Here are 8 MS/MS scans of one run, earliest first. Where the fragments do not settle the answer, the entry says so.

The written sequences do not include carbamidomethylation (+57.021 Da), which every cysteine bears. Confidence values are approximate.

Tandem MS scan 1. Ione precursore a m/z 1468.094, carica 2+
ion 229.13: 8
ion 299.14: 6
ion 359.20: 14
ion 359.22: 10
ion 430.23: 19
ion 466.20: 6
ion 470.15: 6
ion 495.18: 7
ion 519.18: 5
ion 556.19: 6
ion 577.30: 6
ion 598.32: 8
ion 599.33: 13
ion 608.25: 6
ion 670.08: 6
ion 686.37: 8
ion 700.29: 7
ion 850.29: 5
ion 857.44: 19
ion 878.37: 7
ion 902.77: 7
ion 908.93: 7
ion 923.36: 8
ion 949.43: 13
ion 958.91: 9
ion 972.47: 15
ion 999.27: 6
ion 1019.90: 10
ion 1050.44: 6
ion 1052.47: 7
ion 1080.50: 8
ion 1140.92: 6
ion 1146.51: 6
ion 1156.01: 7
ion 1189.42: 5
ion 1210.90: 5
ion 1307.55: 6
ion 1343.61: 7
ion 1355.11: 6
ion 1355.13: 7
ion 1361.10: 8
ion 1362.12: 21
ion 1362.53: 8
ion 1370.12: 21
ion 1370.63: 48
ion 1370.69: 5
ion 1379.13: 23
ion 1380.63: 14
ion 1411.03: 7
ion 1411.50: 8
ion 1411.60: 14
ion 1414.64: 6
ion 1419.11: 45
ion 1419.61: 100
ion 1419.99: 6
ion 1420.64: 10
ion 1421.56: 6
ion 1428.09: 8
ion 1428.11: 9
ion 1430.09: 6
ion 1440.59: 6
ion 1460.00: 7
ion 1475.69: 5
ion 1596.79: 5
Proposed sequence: [Gln->pyro-Glu]-QITGPEEADRPPS[Phospho]MS[Phospho]SHDTASPAAPSR
Reliability: very weak
Other possibilities: [Gln->pyro-Glu]-QITGPEEADRPPS[Phospho]MSS[Phospho]HDTASPAAPSR (very weak); [Gln->pyro-Glu]-QITGPEEADRPPSMS[Phospho]S[Phospho]HDTASPAAPSR (very weak)
Assignments (best match): 359.20 -> y3, 430.23 -> y4, 598.32 -> y6, 857.44 -> y9, 972.47 -> y10, 1050.44 -> y20-H3PO4²⁺, 1080.50 -> b10, 1343.61 -> b13-H3PO4, 1419.11 -> prec-H3PO4²⁺, 1419.61 -> prec-H3PO4²⁺+i

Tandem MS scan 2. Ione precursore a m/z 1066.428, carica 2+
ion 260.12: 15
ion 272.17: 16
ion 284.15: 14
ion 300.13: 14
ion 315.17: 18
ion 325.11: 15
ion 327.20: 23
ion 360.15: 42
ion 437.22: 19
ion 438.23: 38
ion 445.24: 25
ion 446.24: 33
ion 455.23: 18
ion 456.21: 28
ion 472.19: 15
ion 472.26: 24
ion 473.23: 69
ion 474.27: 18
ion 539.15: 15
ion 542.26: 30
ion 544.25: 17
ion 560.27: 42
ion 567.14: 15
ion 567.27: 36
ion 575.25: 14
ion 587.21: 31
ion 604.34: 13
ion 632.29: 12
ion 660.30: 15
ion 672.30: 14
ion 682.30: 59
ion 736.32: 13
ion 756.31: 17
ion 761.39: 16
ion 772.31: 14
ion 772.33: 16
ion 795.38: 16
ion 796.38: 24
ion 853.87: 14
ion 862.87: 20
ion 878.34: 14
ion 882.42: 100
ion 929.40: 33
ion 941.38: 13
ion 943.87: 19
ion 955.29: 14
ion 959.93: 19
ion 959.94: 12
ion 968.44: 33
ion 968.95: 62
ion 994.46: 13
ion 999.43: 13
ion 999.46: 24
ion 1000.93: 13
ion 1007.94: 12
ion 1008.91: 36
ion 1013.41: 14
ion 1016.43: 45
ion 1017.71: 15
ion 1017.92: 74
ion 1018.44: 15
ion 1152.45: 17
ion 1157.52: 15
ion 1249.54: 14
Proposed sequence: TGSNIS[Phospho]GASS[Phospho]DISLDEQYK
Reliability: weak
Other possibilities: TGSNIS[Phospho]GAS[Phospho]SDISLDEQYK (very weak); TGSNISGAS[Phospho]S[Phospho]DISLDEQYK (very weak)
Assignments (best match): 315.17 -> internal-SNI, 360.15 -> b4, 438.23 -> y3, 445.24 -> a5, 456.21 -> b5-NH3, 473.23 -> b5, 542.26 -> b6-H3PO4, 567.27 -> y4, 682.30 -> y5, 795.38 -> y6, 878.34 -> y15-NH3²⁺, 882.42 -> y7, 943.87 -> y16²⁺, 1152.45 -> b12-H3PO4

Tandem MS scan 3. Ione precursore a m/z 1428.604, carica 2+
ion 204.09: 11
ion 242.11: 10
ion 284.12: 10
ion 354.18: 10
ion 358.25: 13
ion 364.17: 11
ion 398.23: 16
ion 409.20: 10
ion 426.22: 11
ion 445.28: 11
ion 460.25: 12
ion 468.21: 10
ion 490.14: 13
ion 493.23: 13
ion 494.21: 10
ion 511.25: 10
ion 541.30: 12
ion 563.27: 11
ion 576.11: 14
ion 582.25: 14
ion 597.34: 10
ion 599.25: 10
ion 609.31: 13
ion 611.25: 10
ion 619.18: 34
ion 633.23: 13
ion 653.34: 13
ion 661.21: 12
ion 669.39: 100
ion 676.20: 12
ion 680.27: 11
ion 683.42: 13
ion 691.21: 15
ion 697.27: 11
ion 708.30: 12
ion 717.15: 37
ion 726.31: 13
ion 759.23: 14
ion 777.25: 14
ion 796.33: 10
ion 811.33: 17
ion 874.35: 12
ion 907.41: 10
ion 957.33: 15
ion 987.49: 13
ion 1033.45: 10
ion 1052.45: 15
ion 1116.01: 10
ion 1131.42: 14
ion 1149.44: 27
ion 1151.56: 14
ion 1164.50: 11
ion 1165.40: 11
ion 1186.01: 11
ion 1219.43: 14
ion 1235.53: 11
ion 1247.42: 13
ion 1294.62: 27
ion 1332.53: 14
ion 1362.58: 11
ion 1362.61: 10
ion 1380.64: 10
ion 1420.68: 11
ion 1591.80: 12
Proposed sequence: TASISSS[Phospho]PSEGT[Phospho]PTVGSYGCTPQSLPK
Reliability: very weak
Other possibilities: TASISS[Phospho]S[Phospho]PSEGTPTVGSYGCTPQSLPK (very weak); TASISSS[Phospho]PS[Phospho]EGTPTVGSYGCTPQSLPK (very weak)
Assignments (best match): 242.11 -> b3-H2O, 460.25 -> b5, 669.39 -> y6, 811.33 -> b8, 987.49 -> y9, 1247.42 -> b12-H2O, 1294.62 -> y12, 1591.80 -> y15

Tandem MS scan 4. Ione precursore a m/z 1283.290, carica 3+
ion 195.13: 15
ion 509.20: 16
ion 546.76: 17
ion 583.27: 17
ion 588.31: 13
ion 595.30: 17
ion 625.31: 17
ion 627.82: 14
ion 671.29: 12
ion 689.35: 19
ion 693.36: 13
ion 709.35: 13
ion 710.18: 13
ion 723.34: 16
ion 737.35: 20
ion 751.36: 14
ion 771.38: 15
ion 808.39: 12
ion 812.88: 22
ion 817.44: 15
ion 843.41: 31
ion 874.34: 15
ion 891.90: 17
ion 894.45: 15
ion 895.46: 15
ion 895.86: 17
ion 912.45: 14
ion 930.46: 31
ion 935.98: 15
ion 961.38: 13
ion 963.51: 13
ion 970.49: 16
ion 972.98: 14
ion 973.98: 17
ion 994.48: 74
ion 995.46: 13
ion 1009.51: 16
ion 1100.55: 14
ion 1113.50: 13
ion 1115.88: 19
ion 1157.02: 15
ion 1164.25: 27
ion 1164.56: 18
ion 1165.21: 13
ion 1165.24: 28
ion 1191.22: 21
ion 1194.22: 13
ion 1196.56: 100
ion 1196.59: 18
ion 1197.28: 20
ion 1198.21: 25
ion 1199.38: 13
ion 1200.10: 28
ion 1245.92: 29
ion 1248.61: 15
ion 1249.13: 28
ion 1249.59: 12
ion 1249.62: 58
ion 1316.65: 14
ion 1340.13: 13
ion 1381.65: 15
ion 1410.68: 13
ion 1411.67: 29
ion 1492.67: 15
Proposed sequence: IFPPETSASVAAT[Phospho]PPPSTASAPAAVNSSASADKPLSNMK
Reliability: weak
Other possibilities: none found
Assignments: 689.35 -> y6, 817.44 -> y7, 843.41 -> b8, 894.45 -> y18²⁺, 912.45 -> b9-H2O, 930.46 -> b9, 1100.55 -> b11, 1196.56 -> y37³⁺, 1200.10 -> y25²⁺, 1248.61 -> y12, 1410.68 -> y30-H3PO4²⁺

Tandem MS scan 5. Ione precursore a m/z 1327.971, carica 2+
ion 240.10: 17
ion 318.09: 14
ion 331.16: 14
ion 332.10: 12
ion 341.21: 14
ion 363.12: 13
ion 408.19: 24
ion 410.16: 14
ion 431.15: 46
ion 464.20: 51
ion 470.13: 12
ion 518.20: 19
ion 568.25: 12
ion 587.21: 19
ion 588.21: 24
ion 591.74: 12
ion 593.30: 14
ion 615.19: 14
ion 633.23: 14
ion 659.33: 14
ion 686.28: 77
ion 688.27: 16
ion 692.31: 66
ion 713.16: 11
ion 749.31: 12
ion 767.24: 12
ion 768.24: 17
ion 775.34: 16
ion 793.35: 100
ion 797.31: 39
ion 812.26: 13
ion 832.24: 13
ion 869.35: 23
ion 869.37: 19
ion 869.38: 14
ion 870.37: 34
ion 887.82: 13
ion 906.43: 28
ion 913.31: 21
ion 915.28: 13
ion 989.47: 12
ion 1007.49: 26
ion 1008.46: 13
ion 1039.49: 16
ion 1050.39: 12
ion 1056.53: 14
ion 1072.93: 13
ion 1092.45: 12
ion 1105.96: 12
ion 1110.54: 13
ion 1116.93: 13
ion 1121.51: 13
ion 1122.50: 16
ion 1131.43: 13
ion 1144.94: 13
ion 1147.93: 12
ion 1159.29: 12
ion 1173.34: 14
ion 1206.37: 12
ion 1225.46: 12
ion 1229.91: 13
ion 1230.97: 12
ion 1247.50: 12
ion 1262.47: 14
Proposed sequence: VDS[Phospho]M[Oxidation]SS[Phospho]VEEDDYDTLTDIDSDK
Reliability: very weak
Other possibilities: VDSM[Oxidation]S[Phospho]S[Phospho]VEEDDYDTLTDIDSDK (very weak); VDS[Phospho]M[Oxidation]S[Phospho]SVEEDDYDTLTDIDSDK (very weak)
Assignments (best match): 318.09 -> internal-DSD, 331.16 -> y3-H2O, 431.15 -> b4-H3PO4, 464.20 -> y4, 518.20 -> b5-H3PO4, 692.31 -> y6, 749.31 -> y13-H2O²⁺, 775.34 -> y7-H2O, 793.35 -> y7, 906.43 -> y8, 913.31 -> b8-H3PO4, 989.47 -> y9-H2O, 1007.49 -> y9, 1122.50 -> y10

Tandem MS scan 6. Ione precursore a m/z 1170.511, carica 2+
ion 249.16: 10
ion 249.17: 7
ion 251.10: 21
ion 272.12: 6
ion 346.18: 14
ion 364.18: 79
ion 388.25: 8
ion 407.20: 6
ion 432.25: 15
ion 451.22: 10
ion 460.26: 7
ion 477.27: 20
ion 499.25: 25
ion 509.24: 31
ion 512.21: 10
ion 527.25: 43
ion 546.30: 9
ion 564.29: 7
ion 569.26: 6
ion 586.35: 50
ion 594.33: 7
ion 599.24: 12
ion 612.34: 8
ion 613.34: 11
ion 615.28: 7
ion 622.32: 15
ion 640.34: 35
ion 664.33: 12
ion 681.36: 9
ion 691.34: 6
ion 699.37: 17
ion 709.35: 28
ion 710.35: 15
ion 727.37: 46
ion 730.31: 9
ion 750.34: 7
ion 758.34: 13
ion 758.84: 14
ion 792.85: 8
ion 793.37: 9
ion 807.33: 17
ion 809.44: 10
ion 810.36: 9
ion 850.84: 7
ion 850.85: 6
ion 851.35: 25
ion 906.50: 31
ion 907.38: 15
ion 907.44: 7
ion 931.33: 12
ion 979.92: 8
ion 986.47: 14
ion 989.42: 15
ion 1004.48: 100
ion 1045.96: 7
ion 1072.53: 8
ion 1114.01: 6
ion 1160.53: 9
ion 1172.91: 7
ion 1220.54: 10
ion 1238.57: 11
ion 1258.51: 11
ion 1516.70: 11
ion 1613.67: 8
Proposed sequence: SYLYLSPSGNSS[Phospho]PPGS[Phospho]PTLQK
Reliability: moderate
Other possibilities: SYLYLSPSGNS[Phospho]SPPGS[Phospho]PTLQK (very weak)
Assignments (best match): 251.10 -> b2, 272.12 -> internal-SPS, 346.18 -> b3-H2O, 364.18 -> b3, 388.25 -> y3, 477.27 -> internal-LYLS, 499.25 -> a4, 509.24 -> b4-H2O, 527.25 -> b4, 586.35 -> y5, 612.34 -> a5, 622.32 -> b5-H2O, 640.34 -> b5, 699.37 -> a6, 709.35 -> b6-H2O, 727.37 -> b6, 758.34 -> y15-H3PO4²⁺, 758.84 -> y15-H3PO4²⁺+i, 807.33 -> y15²⁺, 810.36 -> y7, 850.85 -> y16²⁺, 906.50 -> y9-H3PO4, 907.38 -> y17²⁺, 907.44 -> y8, 979.92 -> y18-H2O²⁺, 986.47 -> y9-H2O, 1004.48 -> y9, 1160.53 -> y11-H3PO4, 1238.57 -> b12-H3PO4, 1258.51 -> y11, 1613.67 -> y15

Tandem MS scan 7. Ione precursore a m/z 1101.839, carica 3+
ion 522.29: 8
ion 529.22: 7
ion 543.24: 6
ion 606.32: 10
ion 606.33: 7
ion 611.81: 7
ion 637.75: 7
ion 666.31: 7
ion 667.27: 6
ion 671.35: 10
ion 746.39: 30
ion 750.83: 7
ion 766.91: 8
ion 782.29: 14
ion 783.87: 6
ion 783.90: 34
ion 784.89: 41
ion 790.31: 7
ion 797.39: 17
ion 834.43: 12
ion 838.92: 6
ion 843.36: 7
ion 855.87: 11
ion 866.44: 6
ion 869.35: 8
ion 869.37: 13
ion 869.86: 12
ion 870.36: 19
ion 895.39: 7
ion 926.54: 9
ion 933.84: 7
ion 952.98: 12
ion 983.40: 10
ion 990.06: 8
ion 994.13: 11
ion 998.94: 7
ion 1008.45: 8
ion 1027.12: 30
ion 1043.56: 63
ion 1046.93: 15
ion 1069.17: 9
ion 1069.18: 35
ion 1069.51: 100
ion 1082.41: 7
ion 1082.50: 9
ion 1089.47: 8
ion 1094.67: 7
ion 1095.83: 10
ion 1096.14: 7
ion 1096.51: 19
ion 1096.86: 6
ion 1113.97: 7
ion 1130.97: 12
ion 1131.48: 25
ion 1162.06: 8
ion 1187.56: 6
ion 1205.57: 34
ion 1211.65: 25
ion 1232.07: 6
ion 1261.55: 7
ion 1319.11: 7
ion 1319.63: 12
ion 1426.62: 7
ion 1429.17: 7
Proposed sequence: LLGS[Phospho]SEDLSSDSESHLPEEPAPLSPQQAFR
Reliability: very weak
Other possibilities: LLGSS[Phospho]EDLSSDSESHLPEEPAPLSPQQAFR (very weak)
Assignments (best match): 522.29 -> y9²⁺, 606.33 -> y11²⁺, 667.27 -> b6, 746.39 -> y6, 782.29 -> b7, 783.90 -> y14²⁺, 797.39 -> b8-H3PO4, 869.37 -> b16²⁺, 895.39 -> b8, 1043.56 -> y9, 1046.93 -> b19²⁺, 1069.18 -> prec-H3PO4³⁺, 1069.51 -> prec-H3PO4³⁺+i, 1095.83 -> prec-H2O³⁺, 1096.14 -> prec-NH3³⁺, 1130.97 -> b21²⁺, 1211.65 -> y11, 1319.11 -> y24²⁺

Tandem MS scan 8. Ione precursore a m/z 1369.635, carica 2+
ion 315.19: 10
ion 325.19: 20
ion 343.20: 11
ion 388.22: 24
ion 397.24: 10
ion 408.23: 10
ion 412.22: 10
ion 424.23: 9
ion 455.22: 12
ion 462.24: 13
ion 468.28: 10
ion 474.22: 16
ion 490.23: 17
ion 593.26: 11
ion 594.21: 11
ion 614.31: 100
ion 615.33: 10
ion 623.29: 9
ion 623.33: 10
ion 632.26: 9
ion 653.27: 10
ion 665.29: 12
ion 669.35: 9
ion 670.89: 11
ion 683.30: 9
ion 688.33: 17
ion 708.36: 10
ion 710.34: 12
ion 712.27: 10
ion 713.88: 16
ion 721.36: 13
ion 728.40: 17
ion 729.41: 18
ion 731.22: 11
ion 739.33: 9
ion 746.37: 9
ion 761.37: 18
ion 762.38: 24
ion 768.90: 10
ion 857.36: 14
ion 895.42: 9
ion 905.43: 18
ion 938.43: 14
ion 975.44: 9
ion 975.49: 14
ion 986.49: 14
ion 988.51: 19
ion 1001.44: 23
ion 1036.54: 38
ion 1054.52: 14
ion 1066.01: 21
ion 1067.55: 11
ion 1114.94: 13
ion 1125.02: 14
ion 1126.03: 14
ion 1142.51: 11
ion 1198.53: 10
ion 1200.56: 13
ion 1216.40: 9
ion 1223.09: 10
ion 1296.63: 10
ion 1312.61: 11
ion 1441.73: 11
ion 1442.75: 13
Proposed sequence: VVGSM[Oxidation]PTAGSAGS[Phospho]VPENLNLFPEPGSK
Reliability: weak
Other possibilities: VVGSM[Oxidation]PTAGS[Phospho]AGSVPENLNLFPEPGSK (very weak)
Assignments (best match): 325.19 -> b4-H2O, 343.20 -> b4, 388.22 -> y4, 462.24 -> a5, 490.23 -> b5, 614.31 -> y6, 688.33 -> b7, 721.36 -> y13²⁺, 761.37 -> y7, 762.38 -> y14-NH3²⁺, 988.51 -> y9, 1125.02 -> y22²⁺, 1198.53 -> y23²⁺, 1296.63 -> b15-H3PO4, 1441.73 -> y13

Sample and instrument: Species: Homo sapiens. The digest was prepared with trypsin. The instrument was autoflex.